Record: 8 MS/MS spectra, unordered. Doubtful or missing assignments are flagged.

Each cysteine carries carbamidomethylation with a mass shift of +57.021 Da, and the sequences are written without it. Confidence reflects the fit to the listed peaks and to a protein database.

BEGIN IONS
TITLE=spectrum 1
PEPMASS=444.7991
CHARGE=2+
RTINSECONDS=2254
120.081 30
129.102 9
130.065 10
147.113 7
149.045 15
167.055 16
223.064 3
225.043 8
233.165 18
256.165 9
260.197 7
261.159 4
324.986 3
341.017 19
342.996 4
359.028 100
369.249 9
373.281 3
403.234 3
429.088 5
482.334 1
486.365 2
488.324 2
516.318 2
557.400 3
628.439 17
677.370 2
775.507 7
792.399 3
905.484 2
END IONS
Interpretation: LFAALLIK
Match confidence: 0.99
Peak annotations: imm F = 120.08, y1-H2O+ = 129.10, y1+ = 147.11, a2+ = 233.17, internal AAL = 256.17, y2+ = 260.20, b2+ = 261.16, internal AALL = 369.25, y3+ = 373.28, b4+ = 403.23, y4+ = 486.37, a5+ = 488.32, b5+ = 516.32, y5+ = 557.40, y6+ = 628.44, y7+ = 775.51

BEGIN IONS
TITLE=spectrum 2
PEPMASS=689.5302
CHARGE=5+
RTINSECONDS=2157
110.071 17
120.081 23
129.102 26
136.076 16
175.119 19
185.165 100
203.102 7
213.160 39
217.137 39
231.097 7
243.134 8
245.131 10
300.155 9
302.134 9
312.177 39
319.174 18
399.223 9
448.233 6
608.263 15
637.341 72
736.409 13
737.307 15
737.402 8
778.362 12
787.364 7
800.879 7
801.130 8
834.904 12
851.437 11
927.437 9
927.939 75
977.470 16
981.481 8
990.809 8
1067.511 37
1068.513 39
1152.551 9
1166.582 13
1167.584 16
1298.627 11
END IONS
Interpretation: MLTEAIMHDCVVKLLKNHDEESLECLCR
Match confidence: 0.60
Also possible: anything else 0.40
Peak annotations: imm H = 110.07, y1+ = 175.12, a2+ = 217.14, b2+ = 245.13, y3+ = 448.23, y4+ = 608.26, y5+ = 737.31, b8+ = 927.44

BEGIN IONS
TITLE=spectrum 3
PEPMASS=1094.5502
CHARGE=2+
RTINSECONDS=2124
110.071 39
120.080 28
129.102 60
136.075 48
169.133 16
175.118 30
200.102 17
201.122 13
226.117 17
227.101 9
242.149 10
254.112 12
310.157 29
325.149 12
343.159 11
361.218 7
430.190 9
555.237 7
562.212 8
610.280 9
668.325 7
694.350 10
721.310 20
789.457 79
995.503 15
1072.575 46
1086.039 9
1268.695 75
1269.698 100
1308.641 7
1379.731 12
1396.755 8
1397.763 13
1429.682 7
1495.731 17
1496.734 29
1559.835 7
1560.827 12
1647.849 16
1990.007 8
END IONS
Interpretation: AQPSSASYQPVPADPFAIVSR
Match confidence: 0.90
Peak annotations: imm F = 120.08, imm Y = 136.08, y1+ = 175.12, b2+ = 200.10, internal QP = 226.12, internal PSSA = 343.16, y3+ = 361.22, internal PSSAS = 430.19, y7+ = 789.46, y10+ = 1072.58, prec-NH3++ = 1086.04, y12+ = 1268.70, y12+ isotope = 1269.70, y13-NH3+ = 1379.73, y13+ = 1396.76, y13+ isotope = 1397.76

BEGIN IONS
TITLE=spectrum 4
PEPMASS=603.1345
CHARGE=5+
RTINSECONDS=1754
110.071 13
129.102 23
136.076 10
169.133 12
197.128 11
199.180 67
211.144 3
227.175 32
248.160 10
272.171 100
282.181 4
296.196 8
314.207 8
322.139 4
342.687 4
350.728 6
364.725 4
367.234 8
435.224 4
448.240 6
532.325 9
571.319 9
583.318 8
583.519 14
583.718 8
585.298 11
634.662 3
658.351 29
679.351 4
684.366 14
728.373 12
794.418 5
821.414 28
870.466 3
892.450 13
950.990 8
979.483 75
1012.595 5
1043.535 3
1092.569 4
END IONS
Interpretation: VPLALHPVVGQPFLKAEGSSNSVVHAETK
Match confidence: 0.90
Peak annotations: imm H = 110.07, y1-H2O+ = 129.10, a2+ = 169.13, b2+ = 197.13, y2+ = 248.16, y6++ = 342.69, b7++ = 364.73, y4+ = 448.24, y28^5 = 583.32, y28^5 isotope = 583.52, y28^5 2nd isotope = 583.72, y5+ = 585.30, y6+ = 684.37, y23+++ = 794.42, y8+ = 870.47, y18++ = 950.99, y20++ = 1043.54

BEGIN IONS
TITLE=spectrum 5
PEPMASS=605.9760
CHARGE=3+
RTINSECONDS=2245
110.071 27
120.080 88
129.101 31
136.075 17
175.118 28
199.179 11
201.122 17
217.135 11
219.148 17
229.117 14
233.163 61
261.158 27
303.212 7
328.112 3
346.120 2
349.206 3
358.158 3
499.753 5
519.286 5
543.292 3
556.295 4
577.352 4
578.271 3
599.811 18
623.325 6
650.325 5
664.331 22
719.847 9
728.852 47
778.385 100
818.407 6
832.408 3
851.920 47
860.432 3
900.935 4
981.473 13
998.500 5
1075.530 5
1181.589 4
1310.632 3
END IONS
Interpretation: IFVEESIYEEFVRR
Match confidence: 0.99
Peak annotations: imm F = 120.08, imm Y = 136.08, y1+ = 175.12, internal SI = 201.12, internal VE = 229.12, a2+ = 233.16, b2+ = 261.16, internal EES-H2O = 328.11, internal EES = 346.12, internal VEE = 358.16, y7++ = 499.75, y8++ = 556.30, y4+ = 577.35, y9++ = 599.81, y10++ = 664.33, y11-H2O++ = 719.85, y11++ = 728.85, y12++ = 778.39, y6-NH3+ = 818.41, y13++ = 851.92, y7-NH3+ = 981.47, y7+ = 998.50, y9-NH3+ = 1181.59, y10-NH3+ = 1310.63

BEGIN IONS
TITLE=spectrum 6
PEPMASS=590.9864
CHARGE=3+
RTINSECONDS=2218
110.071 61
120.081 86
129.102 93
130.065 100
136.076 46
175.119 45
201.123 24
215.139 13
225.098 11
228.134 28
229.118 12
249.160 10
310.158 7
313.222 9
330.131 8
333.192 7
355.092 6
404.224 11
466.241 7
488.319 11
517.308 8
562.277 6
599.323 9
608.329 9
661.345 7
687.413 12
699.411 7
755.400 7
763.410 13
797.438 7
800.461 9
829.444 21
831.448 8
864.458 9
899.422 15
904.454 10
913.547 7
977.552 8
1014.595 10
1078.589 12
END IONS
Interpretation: IDDVLHTLTGAM[Oxidation]SLLR
Match confidence: 0.99
Peak annotations: imm H = 110.07, y1+ = 175.12, a2+ = 201.12, b2+ = 229.12, internal DDV = 330.13, y4+ = 488.32, y11-H2O++ = 599.32, y11++ = 608.33, y7-CH4SO+ = 699.41, y7+ = 763.41, y8-CH4SO+ = 800.46, y8+ = 864.46, y9-CH4SO+ = 913.55, y9+ = 977.55, y10-CH4SO+ = 1014.60, y10+ = 1078.59

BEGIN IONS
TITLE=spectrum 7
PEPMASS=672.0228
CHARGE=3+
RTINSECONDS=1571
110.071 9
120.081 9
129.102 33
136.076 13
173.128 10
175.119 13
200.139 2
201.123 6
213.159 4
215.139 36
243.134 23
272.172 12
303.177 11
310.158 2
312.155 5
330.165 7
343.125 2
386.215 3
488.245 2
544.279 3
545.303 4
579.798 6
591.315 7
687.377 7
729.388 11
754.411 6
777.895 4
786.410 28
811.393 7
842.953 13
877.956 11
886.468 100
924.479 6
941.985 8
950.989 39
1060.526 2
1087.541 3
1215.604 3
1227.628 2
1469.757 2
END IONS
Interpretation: LESLNIQREKEELEQR
Match confidence: 0.99
Peak annotations: internal SL-CO = 173.13, y1+ = 175.12, internal SL = 201.12, a2+ = 215.14, b2+ = 243.13, y2+ = 303.18, b3-H2O+ = 312.16, b3+ = 330.17, y4+ = 545.30, y14+++ = 591.32, y11++ = 729.39, y12-NH3++ = 777.90, y12++ = 786.41, y13++ = 842.95, y14-NH3++ = 877.96, y14++ = 886.47, y15-H2O++ = 941.99, y15++ = 950.99, y8+ = 1060.53, b12+ = 1469.76

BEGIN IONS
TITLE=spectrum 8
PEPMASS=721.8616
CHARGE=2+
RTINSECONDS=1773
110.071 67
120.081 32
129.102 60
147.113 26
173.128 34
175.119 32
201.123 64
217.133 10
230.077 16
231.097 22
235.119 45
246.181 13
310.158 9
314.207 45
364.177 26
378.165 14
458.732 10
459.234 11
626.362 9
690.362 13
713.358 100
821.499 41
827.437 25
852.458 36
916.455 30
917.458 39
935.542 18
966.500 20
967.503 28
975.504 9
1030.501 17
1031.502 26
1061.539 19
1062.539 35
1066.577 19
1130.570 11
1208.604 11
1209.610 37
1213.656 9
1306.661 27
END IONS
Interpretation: HPFSFPLENQAR
Match confidence: 0.90
Peak annotations: imm H = 110.07, imm F = 120.08, y1+ = 175.12, b2+ = 235.12, b3-H2O+ = 364.18, y7+ = 827.44, y9+ = 1061.54, y10+ = 1208.60

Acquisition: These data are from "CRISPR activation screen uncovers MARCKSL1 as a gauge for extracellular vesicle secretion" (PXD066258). The sample comes from Homo sapiens. Cleaved with trypsin. Fragmentation by HCD.